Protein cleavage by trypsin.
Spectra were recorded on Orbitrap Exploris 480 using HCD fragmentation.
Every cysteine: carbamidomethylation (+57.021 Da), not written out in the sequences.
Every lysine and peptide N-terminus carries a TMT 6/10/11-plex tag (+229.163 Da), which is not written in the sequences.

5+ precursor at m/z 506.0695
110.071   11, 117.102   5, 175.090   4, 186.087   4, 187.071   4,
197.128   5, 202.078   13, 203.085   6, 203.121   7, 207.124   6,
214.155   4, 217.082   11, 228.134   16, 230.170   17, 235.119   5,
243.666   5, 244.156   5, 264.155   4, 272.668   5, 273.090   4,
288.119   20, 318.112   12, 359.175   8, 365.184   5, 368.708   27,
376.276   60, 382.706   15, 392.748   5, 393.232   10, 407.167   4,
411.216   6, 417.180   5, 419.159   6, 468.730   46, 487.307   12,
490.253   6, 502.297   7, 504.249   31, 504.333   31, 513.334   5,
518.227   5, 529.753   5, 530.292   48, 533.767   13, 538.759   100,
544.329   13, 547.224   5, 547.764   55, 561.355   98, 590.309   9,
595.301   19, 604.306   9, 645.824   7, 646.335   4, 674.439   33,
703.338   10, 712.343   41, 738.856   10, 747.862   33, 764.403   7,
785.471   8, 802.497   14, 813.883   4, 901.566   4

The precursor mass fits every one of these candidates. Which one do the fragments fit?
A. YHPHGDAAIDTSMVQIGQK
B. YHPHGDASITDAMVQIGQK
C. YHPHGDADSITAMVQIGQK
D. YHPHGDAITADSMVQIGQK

B
Per candidate, the matched b and y ions number 14 for A, 17 for B, 15 for C and 14 for D.

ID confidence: almost certain
Fragment ions: imm(H) (110.071), internal AM-28 (175.090), internal GQ (186.087), internal DA (187.071), internal AM (203.085), internal HP-28 (207.124), internal TD (217.082), internal VQ (228.134), intact tag (230.170), internal HP (235.119), y2-17^2+ (244.156), y3-17^2+ (272.668), internal TDA (288.119), internal DAM (318.112), internal MVQ (359.175), y1 (376.276), b4^2+ (382.706), b1 (393.232), internal PHGD (407.167), b5^2+ (411.216), internal DAMV (417.180), internal TDAM (419.159), b6^2+ (468.730), y2-17 (487.307), a2 (502.297), b7^2+ (504.249), y2 (504.333), b2 (530.292), b8-18^2+ (538.759), y3-17 (544.329), b8^2+ (547.764), y3 (561.355), b9-18^2+ (595.301), b9^2+ (604.306), b10-18^2+ (645.824), y4 (674.439), b11-18^2+ (703.338), b11^2+ (712.343), b12-18^2+ (738.856), b12^2+ (747.862), b4 (764.403), y5-17 (785.471), y5 (802.497), y6 (901.566)